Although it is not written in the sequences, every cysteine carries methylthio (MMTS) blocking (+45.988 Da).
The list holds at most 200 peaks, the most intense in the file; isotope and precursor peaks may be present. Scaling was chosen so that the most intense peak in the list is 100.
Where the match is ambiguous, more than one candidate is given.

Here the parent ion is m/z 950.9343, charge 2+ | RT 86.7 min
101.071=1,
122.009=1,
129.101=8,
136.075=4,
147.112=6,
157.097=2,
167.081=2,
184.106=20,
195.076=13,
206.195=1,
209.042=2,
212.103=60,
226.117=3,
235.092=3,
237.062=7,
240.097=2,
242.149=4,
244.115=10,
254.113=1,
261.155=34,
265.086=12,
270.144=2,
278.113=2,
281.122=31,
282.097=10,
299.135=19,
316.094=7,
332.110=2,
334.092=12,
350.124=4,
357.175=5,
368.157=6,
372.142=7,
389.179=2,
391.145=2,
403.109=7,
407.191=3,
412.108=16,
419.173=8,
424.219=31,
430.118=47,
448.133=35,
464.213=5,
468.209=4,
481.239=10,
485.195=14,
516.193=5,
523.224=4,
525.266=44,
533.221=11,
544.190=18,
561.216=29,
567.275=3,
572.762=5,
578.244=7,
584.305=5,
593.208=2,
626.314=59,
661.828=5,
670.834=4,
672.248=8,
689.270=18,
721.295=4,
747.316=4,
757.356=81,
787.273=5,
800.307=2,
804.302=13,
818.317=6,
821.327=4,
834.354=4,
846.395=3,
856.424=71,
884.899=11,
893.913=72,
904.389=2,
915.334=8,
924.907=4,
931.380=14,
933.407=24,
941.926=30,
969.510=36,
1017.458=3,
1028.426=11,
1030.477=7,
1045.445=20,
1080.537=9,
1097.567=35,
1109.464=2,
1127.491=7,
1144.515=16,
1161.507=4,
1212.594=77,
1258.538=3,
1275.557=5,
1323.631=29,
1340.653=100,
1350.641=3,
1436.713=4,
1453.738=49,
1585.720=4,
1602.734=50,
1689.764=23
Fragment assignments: y11 = 1340.653, y6 = 757.356, y10 = 1212.594, y15 2+ = 893.913, y7 = 856.424, b2 = 212.103, y5 = 626.314, y13 = 1602.734, y12 = 1453.738, b4-H2O = 430.118, y4 = 525.266, y8 = 969.510, b4 = 448.133, y9 = 1097.567, y2 = 261.155, y3 = 424.219, b3-H2O = 281.122, parent-H2O 2+ = 941.926, b5 = 561.216, y11-NH3 = 1323.631, y14 = 1689.764, b9 = 1045.445, a2 = 184.106, b3 = 299.135, b6 = 689.270, b5-NH3 = 544.190, b10 = 1144.515, b2-NH3 = 195.076, b7 = 804.302, internal-PSC = 334.092, a5 = 533.221, b9-NH3 = 1028.426, y9-NH3 = 1080.537, b8-NH3 = 915.334, y1-H2O = 129.101, b6-NH3 = 672.248, b10-NH3 = 1127.491, y1 = 147.112, internal-IQD = 357.175, b11 = 1275.557, b7-NH3 = 787.273, y11-H2O 2+ = 661.828, y13-NH3 = 1585.720, Imm-Y = 136.075, y11 2+ = 670.834, internal-IQ = 242.149, y12-NH3 = 1436.713, y3-NH3 = 407.191, b11-NH3 = 1258.538, internal-CIQ = 391.145, internal-YN = 278.113, Imm-Q = 101.071
Peptide candidates:
* NPSCIQDQIVMTTYNK [99%]
Chemical formula: C79H129N21O27S3
Precursor error: +0.6 ppm
Precursor neutral mass: 1899.854 Da
Order not shown by the fragments: none

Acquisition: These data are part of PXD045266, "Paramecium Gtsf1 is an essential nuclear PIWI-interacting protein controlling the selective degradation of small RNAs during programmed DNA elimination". Biological source: Paramecium triaurelia. The sample: strain: 51; material: whole cells; time: about 1.5 h before onset of autogamy; extract: anti-FLAG immunoprecipitation. Digestion protease: trypsin. MS/MS acquired on LTQ Orbitrap Elite.